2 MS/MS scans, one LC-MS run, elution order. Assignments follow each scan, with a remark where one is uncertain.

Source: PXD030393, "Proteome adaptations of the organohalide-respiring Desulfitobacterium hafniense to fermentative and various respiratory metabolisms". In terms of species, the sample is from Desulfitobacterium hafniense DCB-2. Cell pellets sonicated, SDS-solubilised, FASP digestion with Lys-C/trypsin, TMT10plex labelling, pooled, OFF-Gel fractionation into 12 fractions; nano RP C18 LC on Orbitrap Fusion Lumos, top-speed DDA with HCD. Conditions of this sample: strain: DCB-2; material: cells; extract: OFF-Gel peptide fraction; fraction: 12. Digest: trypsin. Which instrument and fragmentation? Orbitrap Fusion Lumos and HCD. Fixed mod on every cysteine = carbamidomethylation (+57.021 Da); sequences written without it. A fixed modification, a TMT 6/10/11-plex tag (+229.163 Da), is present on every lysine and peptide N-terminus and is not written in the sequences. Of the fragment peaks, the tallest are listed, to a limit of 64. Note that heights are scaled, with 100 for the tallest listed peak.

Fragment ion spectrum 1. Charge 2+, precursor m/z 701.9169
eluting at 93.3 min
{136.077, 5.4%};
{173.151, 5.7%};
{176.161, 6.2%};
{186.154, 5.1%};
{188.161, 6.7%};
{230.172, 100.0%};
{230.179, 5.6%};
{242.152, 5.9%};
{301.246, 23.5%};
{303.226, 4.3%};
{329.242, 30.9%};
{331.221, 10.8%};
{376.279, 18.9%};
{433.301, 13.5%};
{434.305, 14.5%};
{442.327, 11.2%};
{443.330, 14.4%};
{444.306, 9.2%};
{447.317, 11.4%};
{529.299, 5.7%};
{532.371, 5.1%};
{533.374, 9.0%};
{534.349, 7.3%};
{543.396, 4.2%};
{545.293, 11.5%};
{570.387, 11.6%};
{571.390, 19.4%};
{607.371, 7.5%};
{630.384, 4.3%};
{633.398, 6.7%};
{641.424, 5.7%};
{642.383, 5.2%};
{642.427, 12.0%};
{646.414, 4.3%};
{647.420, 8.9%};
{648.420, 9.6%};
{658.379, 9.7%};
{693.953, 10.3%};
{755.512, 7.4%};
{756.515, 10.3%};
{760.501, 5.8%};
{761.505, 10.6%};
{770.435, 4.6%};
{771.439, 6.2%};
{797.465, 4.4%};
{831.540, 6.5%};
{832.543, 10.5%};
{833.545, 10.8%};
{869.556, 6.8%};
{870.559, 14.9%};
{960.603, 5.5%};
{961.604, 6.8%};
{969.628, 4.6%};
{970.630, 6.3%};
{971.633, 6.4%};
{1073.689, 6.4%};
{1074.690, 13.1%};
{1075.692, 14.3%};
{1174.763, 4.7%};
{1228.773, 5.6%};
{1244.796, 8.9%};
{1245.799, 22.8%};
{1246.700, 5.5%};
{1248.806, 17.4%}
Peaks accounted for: immonium Y (136.077); cleaved tag (230.172); a1 (303.226); b1 (331.221); y1 (376.279); b2 (444.306); y2 (447.317); b3 (607.371); y3 (633.398); b4 (770.435)
Likeliest peptide: TLYYWAK (prob. 0.80)

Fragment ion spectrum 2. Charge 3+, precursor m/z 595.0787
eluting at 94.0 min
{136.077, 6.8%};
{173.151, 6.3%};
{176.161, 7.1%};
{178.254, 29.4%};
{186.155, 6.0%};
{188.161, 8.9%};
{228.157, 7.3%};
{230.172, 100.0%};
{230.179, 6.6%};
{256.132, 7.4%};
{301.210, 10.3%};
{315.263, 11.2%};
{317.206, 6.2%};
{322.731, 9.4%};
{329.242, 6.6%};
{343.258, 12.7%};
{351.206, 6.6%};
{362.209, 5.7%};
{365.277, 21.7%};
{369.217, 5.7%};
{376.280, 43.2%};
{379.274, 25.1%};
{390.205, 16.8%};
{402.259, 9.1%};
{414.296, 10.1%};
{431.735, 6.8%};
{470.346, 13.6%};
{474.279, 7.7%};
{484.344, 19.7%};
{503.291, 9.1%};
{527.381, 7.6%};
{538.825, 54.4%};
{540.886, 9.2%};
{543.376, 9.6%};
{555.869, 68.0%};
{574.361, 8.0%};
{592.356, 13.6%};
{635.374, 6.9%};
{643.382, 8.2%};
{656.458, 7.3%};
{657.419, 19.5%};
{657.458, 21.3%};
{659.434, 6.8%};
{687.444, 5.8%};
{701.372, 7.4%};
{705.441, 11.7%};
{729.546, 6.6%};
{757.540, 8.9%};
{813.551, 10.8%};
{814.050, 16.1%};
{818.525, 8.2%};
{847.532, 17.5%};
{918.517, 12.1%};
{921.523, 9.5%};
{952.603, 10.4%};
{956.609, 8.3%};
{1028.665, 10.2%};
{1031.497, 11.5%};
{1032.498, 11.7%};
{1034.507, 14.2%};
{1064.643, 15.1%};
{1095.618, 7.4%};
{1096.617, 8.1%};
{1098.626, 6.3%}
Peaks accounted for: no ion series assigned
Likeliest peptide: none found